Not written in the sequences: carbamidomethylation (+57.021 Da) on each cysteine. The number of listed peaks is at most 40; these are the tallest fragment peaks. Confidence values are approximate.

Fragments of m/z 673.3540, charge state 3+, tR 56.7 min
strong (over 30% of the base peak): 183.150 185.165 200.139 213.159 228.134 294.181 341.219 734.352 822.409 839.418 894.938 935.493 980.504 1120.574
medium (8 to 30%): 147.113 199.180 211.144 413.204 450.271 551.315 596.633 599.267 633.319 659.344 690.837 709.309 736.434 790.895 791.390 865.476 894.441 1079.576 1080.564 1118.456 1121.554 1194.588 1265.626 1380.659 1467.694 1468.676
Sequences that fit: {"LVQPLSDADVDEGKTGVFK": "very strong"}
Modified residues: none
Chemical formula: C89H144N22O31
Theoretical neutral mass: 2017.0368 Da
Precursor error: +1.7 ppm
Matched intensity: 76%
Backbone bonds with an ion: 15 of 18
Precursor neutral mass: 2017.040 Da
Explained peaks: 185.165 = a2 | 839.418 = y16^2+ | 734.352 = y14^2+ | 213.159 = b2 | 980.504 = y9 | 200.139 = internal VQ-28 | 183.150 = internal PL-28 | 294.181 = y2 | 228.134 = internal VQ | 341.219 = b3 | 894.938 = y17-17^2+ | 736.434 = y7 | 1194.588 = y11 | 633.319 = y12^2+ | 1467.694 = y14 | 211.144 = internal PL | 1079.576 = y10 | 690.837 = y13^2+ | 865.476 = y8 | 791.390 = y15^2+ M+1 | 599.267 = internal PLSDAD | 894.441 = y17-18^2+ | 790.895 = y15^2+ | 413.204 = internal PLSD | 551.315 = y5 | 147.113 = y1 | 1265.626 = y12 | 1380.659 = y13 | 450.271 = y4

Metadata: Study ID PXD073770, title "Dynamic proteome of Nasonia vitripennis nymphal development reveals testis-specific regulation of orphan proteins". Source species: Nasonia vitripennis. The digesting enzyme was trypsin. Instrument = Q Exactive HF.